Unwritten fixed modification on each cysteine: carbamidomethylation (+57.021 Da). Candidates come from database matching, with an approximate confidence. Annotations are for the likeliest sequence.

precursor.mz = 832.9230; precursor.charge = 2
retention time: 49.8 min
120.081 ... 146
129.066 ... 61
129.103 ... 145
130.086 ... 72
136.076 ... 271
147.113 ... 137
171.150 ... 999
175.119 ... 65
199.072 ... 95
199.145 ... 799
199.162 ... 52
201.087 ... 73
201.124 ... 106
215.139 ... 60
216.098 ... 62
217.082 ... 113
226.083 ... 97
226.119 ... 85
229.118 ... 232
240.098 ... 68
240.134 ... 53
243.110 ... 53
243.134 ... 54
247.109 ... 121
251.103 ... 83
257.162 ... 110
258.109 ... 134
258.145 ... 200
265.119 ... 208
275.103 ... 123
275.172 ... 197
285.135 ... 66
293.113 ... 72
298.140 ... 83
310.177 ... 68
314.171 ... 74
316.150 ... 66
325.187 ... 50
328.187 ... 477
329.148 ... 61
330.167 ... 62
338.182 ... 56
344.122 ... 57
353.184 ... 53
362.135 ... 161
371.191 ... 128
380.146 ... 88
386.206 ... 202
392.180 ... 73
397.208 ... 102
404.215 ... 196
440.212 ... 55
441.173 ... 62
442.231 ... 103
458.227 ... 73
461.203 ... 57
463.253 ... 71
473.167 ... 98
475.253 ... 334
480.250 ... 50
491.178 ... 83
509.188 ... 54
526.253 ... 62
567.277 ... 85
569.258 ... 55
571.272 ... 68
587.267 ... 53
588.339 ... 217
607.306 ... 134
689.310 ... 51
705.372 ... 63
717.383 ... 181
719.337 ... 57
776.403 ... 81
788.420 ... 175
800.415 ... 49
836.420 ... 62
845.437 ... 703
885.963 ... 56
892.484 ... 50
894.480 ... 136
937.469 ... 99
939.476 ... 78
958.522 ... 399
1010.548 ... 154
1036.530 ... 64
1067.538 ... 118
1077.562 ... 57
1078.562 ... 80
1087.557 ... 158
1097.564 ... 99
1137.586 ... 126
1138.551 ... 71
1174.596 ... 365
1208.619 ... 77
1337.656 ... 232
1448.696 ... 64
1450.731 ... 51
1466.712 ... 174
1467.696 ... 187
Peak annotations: 147.113: y1; 275.172: y2; 404.215: y3; 475.253: y4; 588.339: y5; 717.383: y6; 788.420: y7; 845.437: y8; 958.522: y9; 1087.557: y10; 1174.596: y11; 1337.656: y12; 1466.712: y13; 199.145: b2; 328.187: b3; 129.103: y1-H2O; 130.086: y1-NH3; 257.162: y2-H2O; 258.145: y2-NH3; 386.206: y3-H2O; 458.227: y4-NH3; 1448.696: y13-H2O; 310.177: b3-H2O; 689.310: b6-H2O; 171.150: a2; 129.066: GA internal; 199.072: SE-H2O internal; 201.087: AE internal; 201.124: VE-CO internal; 215.139: EL-CO internal; 217.082: SE internal; 229.118: VE internal; 240.098: EQ-H2O internal; 243.134: EL internal; 251.103: YS internal; 258.109: EQ internal; 265.119: EY-CO internal; 275.103: EY-H2O internal; 293.113: EY internal; 314.171: AEL internal; 329.148: AEQ internal; 330.167: SEL internal; 362.135: EYS-H2O internal; 371.191: ELGA internal; 380.146: EYS internal; 392.180: VEY internal; 442.231: LAEQ internal; 509.188: EYSE internal; 136.076: Y immonium
Interpretation: VVEYSELGAELAEQK
Confidence: 0.99
Mods: none; Formula: C73H117N17O27; Theoretical neutral mass: 1663.8305 Da; Precursor error: +0.6 ppm; Matched intensity: 70%; Backbone bonds with an ion: 13 of 14; Residues the ladder does not order: none

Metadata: Digestion was done with trypsin. Peptide fragmentation: HCD.